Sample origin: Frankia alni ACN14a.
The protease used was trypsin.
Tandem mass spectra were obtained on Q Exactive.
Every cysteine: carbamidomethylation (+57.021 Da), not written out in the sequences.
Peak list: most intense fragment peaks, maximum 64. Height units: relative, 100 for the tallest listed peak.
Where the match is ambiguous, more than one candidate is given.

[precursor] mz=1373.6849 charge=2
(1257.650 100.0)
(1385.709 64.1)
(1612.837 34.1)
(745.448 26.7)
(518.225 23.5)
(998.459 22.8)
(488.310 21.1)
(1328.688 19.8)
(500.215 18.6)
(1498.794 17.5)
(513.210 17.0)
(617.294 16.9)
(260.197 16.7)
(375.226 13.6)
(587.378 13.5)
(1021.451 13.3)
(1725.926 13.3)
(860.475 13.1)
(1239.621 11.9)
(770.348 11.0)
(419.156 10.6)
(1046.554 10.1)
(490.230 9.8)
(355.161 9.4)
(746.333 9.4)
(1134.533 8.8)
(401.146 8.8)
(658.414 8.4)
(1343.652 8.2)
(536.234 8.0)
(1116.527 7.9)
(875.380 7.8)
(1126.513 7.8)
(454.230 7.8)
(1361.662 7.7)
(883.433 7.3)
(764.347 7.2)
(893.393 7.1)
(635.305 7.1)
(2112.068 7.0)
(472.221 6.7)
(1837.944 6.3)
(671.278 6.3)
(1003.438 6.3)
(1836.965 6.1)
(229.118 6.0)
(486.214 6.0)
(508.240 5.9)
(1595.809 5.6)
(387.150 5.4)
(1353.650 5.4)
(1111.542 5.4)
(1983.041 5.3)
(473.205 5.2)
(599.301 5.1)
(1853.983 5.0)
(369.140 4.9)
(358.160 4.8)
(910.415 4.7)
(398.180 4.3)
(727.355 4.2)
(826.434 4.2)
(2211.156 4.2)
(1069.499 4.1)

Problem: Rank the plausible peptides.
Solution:
1) EGYSVVEEQINLGAPNWDSAVLDLK - confident

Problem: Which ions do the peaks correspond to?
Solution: int. VE at 229.12, y2 at 260.20, int. VEE at 358.16, int. EEQ-H2O at 369.14, y3 at 375.23, int. EEQ at 387.15, int. PNW at 398.18, b4-H2O at 419.16, y4 at 488.31, a5 at 508.24, int. PNWD at 513.21, b5-H2O at 518.23, b5 at 536.23, y5 at 587.38, b6-H2O at 617.29, b6 at 635.31, y6 at 658.41, int. PNWDSA at 671.28, y7 at 745.45, b7-H2O at 746.33, b7 at 764.35, y8 at 860.48, b8-H2O at 875.38, b8 at 893.39, b9-H2O at 1003.44, b9 at 1021.45, y9 at 1046.55, b10-H2O at 1116.53, b10 at 1134.53, y11 at 1257.65, y12 at 1328.69, b12-H2O at 1343.65, b12 at 1361.66, y13 at 1385.71, y14 at 1498.79, y15-NH3 at 1595.81, y15 at 1612.84, y16 at 1725.93, y17-NH3 at 1836.97, y17 at 1853.98, y18 at 1983.04, y19 at 2112.07